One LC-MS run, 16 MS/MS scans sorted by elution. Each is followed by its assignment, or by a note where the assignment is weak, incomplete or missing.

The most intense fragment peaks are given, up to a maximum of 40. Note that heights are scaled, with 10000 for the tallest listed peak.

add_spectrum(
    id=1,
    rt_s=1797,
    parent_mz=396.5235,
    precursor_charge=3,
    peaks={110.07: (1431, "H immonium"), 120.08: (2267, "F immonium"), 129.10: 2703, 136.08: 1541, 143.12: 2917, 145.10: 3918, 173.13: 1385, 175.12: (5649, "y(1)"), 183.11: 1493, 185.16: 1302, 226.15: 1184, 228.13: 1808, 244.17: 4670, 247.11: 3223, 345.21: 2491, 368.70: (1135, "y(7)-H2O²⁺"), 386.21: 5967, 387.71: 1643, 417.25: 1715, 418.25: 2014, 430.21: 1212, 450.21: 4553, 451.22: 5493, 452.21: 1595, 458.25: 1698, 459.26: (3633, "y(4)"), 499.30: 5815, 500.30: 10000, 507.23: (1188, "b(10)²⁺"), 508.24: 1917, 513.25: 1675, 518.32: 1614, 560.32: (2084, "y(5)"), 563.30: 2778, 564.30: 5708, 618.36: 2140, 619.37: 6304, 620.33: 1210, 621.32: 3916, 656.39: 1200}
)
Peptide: GNDFGHTGVQR
How sure: strong
Other possibilities: none
PTMs: none | Calculated mass: 1186.5479 Da | Precursor error: +0.6 ppm | Matched intensity: 15% | Backbone bonds with an ion: 3 of 10 | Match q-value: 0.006

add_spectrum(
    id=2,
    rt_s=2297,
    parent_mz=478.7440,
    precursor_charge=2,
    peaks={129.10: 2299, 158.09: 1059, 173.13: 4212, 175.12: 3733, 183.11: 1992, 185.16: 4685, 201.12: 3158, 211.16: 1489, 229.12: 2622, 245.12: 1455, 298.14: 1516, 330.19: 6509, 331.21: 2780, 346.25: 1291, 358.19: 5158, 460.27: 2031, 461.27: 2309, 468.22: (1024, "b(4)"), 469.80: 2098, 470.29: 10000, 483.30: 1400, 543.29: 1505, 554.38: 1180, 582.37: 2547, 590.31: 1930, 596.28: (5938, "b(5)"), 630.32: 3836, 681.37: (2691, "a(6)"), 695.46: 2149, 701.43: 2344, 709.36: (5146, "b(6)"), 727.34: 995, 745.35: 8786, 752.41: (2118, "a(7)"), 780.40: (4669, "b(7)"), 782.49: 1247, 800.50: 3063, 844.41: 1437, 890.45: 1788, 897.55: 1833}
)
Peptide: [Gln->pyro-Glu]-QRAEQLAAS
How sure: strong
Other possibilities: none
PTMs: cyclisation to pyroglutamate on the N-terminus | Calculated mass: 955.4723 Da | Precursor error: +1.2 ppm | Matched intensity: 18% | Backbone bonds with an ion: 4 of 8 | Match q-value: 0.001
Looks chimeric with: RVVQVLSR, 2+, precursor 478.80. Ions: y(1) 175.12, b(4) 483.30, b(5) 582.37, b(6) 695.46, y(6) 701.43, b(7) 782.49, y(7) 800.50

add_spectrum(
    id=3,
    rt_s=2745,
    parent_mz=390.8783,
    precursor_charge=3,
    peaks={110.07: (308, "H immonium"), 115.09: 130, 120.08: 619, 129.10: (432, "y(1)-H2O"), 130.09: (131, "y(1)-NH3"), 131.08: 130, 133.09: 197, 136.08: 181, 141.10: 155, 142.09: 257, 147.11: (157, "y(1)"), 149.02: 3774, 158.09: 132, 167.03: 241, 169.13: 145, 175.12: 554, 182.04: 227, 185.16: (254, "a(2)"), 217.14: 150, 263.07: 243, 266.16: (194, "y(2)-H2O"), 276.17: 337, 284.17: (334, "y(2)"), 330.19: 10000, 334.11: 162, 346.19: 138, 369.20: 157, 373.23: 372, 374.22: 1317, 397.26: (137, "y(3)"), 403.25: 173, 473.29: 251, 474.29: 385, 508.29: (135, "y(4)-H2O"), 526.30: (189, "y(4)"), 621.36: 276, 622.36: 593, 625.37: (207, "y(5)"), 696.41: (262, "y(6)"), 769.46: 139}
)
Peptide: LVDM[Oxidation]AVELHK
How sure: strong
Other possibilities: none
PTMs: oxidation on M4 | Calculated mass: 1169.6114 Da | Precursor error: +1.4 ppm | Matched intensity: 11% | Backbone bonds with an ion: 6 of 9 | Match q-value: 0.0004

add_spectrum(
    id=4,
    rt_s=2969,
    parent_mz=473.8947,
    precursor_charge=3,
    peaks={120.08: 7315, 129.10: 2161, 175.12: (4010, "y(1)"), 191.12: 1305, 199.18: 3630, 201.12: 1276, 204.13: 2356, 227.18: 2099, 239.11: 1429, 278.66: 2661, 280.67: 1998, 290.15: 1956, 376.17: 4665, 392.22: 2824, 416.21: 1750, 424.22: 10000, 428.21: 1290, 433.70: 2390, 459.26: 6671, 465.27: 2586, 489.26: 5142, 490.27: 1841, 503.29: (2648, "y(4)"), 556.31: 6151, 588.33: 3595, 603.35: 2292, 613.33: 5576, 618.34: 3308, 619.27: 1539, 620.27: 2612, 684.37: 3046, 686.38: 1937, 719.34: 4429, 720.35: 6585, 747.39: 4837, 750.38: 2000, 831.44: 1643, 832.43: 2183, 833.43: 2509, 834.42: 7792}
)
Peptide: KNEPDWM[Oxidation]LQSR
How sure: weak
Other possibilities: none
Looks chimeric with: THHLVFAGPPGTGK, 3+, precursor 473.59. Ions: y(2) 204.13, b(2) 239.11, b(3) 376.17, y(5) 459.26, b(4) 489.26, y(6) 556.31, b(5) 588.33, y(7) 613.33, y(8) 684.37, y(9) 831.44

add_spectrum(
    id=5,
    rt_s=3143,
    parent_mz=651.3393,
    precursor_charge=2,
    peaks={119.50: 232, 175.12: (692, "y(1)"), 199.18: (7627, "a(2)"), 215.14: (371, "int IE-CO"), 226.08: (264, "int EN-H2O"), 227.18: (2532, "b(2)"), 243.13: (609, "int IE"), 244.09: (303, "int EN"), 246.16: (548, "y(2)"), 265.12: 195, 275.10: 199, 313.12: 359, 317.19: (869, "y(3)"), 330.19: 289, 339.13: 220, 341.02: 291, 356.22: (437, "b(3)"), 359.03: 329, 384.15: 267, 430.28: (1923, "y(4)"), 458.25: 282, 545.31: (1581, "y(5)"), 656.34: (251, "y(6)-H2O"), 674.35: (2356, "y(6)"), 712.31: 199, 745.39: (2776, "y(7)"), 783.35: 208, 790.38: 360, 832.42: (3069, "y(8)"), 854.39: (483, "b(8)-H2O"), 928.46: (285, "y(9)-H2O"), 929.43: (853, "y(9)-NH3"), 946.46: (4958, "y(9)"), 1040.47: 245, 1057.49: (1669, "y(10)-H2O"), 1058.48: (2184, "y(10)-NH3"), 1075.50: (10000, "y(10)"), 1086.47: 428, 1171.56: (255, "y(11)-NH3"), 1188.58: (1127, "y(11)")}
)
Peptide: IIENSAEDLAAR
How sure: very strong
Other possibilities: none
PTMs: none | Calculated mass: 1300.6623 Da | Precursor error: +1.3 ppm | Matched intensity: 92% | Backbone bonds with an ion: 11 of 11 | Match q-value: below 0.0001

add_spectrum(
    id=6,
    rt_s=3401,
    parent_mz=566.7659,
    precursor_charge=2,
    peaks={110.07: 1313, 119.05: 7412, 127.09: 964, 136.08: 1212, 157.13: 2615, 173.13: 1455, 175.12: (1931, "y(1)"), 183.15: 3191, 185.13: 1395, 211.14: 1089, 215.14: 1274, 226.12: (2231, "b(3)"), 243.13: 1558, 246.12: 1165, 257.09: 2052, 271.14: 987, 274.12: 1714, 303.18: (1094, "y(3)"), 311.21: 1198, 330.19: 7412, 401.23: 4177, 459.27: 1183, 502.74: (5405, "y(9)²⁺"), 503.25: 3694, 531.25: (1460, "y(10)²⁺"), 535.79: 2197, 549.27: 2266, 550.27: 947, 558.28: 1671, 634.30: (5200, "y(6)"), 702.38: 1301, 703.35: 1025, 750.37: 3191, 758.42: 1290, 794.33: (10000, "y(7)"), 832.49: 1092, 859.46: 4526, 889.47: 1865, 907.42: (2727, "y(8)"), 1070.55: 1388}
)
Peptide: AGPLC[Carbamidomethyl]MAEGAR
How sure: very strong
Other possibilities: none
PTMs: carbamidomethylation on C5 | Calculated mass: 1131.5165 Da | Precursor error: +0.7 ppm | Matched intensity: 30% | Backbone bonds with an ion: 7 of 10 | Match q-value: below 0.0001

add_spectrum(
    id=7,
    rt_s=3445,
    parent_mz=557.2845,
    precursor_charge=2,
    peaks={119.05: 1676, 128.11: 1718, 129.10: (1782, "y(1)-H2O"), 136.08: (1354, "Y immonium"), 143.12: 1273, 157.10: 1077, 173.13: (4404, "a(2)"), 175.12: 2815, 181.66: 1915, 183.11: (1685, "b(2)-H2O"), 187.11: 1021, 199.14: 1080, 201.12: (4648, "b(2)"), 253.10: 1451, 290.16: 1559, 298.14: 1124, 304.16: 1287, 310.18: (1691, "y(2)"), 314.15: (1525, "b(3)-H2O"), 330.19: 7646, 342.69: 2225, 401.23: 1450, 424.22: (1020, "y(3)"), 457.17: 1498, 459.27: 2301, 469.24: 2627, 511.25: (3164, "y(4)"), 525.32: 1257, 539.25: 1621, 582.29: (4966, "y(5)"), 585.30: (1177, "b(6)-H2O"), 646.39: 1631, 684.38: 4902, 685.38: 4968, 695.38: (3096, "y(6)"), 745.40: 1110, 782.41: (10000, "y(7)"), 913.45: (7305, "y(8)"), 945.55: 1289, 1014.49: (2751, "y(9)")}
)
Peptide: VTMSIASNYK
How sure: very strong
Other possibilities: none
PTMs: none | Calculated mass: 1112.5536 Da | Precursor error: +0.8 ppm | Matched intensity: 49% | Backbone bonds with an ion: 8 of 9 | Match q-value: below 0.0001

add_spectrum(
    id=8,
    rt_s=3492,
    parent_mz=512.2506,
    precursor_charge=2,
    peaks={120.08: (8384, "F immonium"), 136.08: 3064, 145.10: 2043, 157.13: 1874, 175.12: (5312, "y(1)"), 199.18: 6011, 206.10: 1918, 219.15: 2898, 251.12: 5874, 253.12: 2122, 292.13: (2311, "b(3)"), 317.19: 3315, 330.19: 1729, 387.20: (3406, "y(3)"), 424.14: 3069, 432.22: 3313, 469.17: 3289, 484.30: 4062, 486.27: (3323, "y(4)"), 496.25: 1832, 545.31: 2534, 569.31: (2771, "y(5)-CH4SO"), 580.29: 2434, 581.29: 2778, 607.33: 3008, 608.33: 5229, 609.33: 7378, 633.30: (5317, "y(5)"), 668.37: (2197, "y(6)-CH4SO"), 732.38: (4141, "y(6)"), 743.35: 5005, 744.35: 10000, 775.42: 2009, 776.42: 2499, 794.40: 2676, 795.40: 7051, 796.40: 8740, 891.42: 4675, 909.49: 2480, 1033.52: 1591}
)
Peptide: SGFVM[Oxidation]VPDR
How sure: very strong
Other possibilities: none
PTMs: oxidation on M5 | Calculated mass: 1022.4855 Da | Precursor error: +1.1 ppm | Matched intensity: 24% | Backbone bonds with an ion: 5 of 8 | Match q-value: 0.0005

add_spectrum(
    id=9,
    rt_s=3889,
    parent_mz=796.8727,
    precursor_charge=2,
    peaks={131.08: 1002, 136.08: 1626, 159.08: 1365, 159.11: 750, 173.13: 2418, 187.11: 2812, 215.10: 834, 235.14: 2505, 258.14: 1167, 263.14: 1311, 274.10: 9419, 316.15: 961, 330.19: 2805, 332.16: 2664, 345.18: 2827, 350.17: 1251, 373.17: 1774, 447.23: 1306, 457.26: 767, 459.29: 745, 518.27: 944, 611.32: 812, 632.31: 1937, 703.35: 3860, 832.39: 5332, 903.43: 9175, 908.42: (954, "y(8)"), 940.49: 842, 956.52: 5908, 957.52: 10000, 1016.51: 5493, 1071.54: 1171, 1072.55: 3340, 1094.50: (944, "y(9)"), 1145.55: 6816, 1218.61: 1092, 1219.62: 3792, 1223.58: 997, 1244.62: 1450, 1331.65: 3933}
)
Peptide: IQQEWGVSDEVM[Oxidation]R
How sure: weak
Other possibilities: none
Looks chimeric with: VYSVELAEANASNAR, 2+, precursor 797.40. Ions: b(2) 263.14, b(3) 350.17, y(4) 447.23, y(5) 518.27, y(6) 632.31, y(7) 703.35, y(8) 832.39, y(9) 903.43, y(10) 1016.51, y(11) 1145.55, y(12) 1244.62, y(13) 1331.65

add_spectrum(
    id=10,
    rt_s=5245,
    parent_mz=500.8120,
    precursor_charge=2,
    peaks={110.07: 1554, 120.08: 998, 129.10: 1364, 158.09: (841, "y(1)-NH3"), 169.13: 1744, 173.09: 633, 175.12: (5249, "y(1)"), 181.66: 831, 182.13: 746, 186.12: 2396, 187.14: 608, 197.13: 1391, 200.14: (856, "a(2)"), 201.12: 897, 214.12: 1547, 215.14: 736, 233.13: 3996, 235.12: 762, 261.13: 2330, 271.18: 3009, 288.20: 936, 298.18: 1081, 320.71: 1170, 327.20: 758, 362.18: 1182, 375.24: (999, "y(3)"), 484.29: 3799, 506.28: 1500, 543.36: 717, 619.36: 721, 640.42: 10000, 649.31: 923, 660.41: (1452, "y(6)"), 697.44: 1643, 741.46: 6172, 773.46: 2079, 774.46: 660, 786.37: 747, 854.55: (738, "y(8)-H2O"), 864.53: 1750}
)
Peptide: QVIATLLSR
How sure: strong
Other possibilities: none
PTMs: none | Calculated mass: 999.6077 Da | Precursor error: +1.8 ppm | Matched intensity: 14% | Backbone bonds with an ion: 3 of 8 | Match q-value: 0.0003
Looks chimeric with: M[Oxidation]ITPAALLR, 2+, precursor 501.29. Ions: b(2) 261.13, y(2) 288.20, b(3) 362.18, y(5) 543.36, y(6) 640.42, y(7) 741.46

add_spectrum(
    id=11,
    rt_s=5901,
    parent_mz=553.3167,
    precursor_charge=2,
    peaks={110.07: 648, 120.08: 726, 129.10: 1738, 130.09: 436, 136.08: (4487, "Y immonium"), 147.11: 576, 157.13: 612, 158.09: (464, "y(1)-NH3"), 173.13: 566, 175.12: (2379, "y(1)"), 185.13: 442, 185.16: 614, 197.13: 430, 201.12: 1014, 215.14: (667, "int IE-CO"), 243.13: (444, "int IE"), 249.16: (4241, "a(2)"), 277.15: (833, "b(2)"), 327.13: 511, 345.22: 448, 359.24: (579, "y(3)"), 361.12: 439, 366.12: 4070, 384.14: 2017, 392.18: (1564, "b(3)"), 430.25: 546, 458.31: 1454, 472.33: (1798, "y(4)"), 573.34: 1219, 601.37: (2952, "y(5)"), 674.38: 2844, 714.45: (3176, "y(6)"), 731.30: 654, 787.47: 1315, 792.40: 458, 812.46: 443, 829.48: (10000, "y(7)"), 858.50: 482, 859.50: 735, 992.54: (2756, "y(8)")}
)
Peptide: LYDIELALR
How sure: very strong
Other possibilities: none
PTMs: none | Calculated mass: 1104.6179 Da | Precursor error: +0.8 ppm | Matched intensity: 59% | Backbone bonds with an ion: 7 of 8 | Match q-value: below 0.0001
Looks chimeric with: LAC[Carbamidomethyl]EAADAALTDLVAR, 3+, precursor 553.95. Ions: b(2) 185.13, y(3) 345.22, y(4) 458.31, y(5) 573.34, y(6) 674.38, b(7) 731.30, y(7) 787.47, y(8) 858.50

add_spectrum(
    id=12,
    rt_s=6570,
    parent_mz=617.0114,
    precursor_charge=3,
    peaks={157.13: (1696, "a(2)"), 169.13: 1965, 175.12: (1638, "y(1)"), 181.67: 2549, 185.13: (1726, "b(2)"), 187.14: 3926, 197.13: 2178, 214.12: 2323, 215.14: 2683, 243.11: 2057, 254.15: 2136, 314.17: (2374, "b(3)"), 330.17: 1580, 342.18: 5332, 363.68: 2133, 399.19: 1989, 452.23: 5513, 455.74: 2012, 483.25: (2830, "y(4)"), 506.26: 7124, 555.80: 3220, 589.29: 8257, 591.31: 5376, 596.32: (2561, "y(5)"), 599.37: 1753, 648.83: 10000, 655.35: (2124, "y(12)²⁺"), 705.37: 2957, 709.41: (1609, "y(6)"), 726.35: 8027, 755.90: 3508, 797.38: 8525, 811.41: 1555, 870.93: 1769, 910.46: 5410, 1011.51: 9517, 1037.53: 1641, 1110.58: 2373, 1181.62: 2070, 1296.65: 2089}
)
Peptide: LAEILGVTDDLLIHGNR
How sure: strong
Other possibilities: none
PTMs: none | Calculated mass: 1848.0105 Da | Precursor error: +1.0 ppm | Matched intensity: 12% | Backbone bonds with an ion: 7 of 16 | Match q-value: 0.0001
Looks chimeric with: VNQIGTLTETLDAVTLAHHGGYR, 4+, precursor 617.32. Ions: b(2) 214.12, b(3) 342.18, y(4) 452.23, y(5) 589.29, y(6) 726.35, y(7) 797.38, y(8) 910.46, y(9) 1011.51, y(10) 1110.58, y(11) 1181.62, y(12) 1296.65

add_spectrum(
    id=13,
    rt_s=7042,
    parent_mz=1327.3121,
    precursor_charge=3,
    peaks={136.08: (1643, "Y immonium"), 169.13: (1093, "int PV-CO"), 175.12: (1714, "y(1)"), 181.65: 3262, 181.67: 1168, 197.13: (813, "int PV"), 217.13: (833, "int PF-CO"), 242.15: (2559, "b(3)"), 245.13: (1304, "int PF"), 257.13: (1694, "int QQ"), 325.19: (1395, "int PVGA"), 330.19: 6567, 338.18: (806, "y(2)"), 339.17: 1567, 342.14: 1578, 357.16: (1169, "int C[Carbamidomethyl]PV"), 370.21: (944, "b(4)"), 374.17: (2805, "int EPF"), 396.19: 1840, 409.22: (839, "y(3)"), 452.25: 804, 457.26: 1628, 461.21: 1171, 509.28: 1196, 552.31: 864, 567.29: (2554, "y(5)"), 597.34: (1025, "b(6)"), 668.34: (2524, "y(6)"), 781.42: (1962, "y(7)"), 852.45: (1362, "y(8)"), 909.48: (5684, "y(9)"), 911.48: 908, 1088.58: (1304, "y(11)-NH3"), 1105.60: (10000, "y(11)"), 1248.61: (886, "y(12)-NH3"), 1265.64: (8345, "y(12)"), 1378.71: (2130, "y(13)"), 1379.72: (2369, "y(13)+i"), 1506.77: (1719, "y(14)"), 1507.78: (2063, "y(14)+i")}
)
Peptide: GALQQVGIYADEPFESYFSGNTVQIC[Carbamidomethyl]PVGALTGTAYR
How sure: strong
Other possibilities: none
PTMs: carbamidomethylation on C26 | Calculated mass: 3978.9098 Da | Precursor error: +1.2 ppm | Matched intensity: 74% | Backbone bonds with an ion: 15 of 36 | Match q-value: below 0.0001

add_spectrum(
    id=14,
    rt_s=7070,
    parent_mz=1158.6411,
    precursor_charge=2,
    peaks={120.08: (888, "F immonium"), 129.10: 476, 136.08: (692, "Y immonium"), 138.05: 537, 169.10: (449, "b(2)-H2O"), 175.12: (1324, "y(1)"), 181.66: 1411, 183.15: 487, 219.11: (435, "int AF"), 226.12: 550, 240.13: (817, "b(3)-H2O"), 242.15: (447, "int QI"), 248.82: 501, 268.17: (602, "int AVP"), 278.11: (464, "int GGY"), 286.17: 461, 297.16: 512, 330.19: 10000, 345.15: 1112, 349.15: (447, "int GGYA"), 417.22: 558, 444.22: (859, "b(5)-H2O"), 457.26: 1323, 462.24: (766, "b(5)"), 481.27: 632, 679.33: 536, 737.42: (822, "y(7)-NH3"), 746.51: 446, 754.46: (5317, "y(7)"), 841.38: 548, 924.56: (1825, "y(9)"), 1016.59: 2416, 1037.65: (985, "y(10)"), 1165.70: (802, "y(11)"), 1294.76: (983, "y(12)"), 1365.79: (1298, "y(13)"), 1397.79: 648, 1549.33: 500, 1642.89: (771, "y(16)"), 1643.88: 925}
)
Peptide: VSAFGVLGGYAEQIAVPVANVVR
How sure: strong
Other possibilities: none
PTMs: none | Calculated mass: 2315.2638 Da | Precursor error: +1.7 ppm | Matched intensity: 46% | Backbone bonds with an ion: 9 of 22 | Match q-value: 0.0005

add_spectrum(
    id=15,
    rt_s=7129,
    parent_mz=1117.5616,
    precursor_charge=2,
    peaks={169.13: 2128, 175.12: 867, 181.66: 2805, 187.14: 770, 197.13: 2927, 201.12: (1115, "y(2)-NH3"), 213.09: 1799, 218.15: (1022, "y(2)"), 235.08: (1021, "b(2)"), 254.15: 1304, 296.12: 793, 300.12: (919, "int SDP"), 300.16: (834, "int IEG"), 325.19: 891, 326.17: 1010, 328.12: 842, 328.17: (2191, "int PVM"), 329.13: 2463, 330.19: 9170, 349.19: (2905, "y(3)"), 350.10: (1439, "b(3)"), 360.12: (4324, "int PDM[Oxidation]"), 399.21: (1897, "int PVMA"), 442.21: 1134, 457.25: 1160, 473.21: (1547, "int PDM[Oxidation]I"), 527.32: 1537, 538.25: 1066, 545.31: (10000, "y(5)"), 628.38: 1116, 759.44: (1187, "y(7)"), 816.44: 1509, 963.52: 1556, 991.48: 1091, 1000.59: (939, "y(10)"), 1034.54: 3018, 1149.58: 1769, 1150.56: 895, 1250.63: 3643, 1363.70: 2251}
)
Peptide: M[Oxidation]SDPDM[Oxidation]IEGIIAAVTIPVMAK
How sure: strong
Other possibilities: none
PTMs: oxidation on M1 and oxidation on M6 | Calculated mass: 2233.1044 Da | Precursor error: +1.9 ppm | Matched intensity: 39% | Backbone bonds with an ion: 7 of 20 | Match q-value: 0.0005

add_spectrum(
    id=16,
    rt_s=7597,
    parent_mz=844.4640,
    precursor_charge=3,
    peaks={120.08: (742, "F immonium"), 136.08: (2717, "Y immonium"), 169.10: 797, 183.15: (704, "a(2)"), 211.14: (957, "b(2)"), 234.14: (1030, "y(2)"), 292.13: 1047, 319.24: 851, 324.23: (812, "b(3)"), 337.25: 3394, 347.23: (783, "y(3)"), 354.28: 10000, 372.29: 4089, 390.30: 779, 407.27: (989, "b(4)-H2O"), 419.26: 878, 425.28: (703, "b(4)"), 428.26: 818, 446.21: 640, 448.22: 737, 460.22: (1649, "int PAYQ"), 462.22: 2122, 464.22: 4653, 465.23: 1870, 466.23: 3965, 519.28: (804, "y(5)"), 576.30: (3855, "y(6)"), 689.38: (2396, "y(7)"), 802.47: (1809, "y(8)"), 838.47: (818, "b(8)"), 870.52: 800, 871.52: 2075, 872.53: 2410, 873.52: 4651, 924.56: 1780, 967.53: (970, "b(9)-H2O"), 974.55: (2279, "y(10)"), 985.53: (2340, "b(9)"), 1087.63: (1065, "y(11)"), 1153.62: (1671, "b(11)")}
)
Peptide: PLLTIGDQFPAYQLTALIGGDLSK
How sure: very strong
Other possibilities: none
PTMs: none | Calculated mass: 2530.3683 Da | Precursor error: +0.7 ppm | Matched intensity: 38% | Backbone bonds with an ion: 14 of 23 | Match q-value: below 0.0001

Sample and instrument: In terms of species, the sample is from Mycobacterium tuberculosis H37Rv. The study uses induction of the ribosome-stalling toxin VapC4 in Mycobacterium tuberculosis to find newly synthesized proteins and help annotate open reading frames. A vapC4 expression plasmid was induced (or not) with anhydrotetracycline in a parental strain and a vapBC4 deletion strain, and nascent proteins were labelled and enriched. enzyme=trypsin. The experiment used Orbitrap Eclipse as its mass spectrometer.